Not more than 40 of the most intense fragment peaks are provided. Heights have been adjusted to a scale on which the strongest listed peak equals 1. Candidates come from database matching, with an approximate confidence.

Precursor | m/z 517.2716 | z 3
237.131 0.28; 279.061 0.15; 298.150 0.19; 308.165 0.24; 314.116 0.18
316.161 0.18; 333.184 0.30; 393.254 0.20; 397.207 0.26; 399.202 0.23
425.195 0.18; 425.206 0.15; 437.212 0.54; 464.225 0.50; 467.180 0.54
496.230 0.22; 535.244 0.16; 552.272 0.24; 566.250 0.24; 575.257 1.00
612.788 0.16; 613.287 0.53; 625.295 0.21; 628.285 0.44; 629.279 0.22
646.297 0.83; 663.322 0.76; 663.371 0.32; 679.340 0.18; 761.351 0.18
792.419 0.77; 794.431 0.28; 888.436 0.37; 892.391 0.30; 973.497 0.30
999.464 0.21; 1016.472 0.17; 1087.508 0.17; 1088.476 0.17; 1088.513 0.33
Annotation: 333.18 -> y2 +WK, 464.23 -> y3 +M, 663.32 -> y5 +AQ, 1016.47 -> y8 +EE(-18.01)L, 1087.51 -> y9 +A, 612.79 -> y10++ +H, 663.37 -> b6, 316.16 -> y2-NH3, 575.26 -> y4-NH3, 646.30 -> y5-NH3, 535.24 -> y9-H2O++, 308.17 -> VHA internal, 425.20 -> AEE(-18.01)L internal
Peptide call: LIVHAEE(-18.01)LAQMWK
Match confidence: possible
Also possible: none found

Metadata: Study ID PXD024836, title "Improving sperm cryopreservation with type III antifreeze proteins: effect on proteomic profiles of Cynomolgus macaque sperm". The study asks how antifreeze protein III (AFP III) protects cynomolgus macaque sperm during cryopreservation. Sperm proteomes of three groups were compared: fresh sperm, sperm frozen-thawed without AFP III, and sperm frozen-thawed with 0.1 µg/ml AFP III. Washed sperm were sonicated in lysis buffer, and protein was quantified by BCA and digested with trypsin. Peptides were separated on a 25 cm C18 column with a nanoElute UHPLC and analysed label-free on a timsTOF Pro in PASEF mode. Sample conditions: organism: Macaca fascicularis; material: sperm. Enzymatic digestion was performed using trypsin. Instrument for these spectra: timsTOF Pro.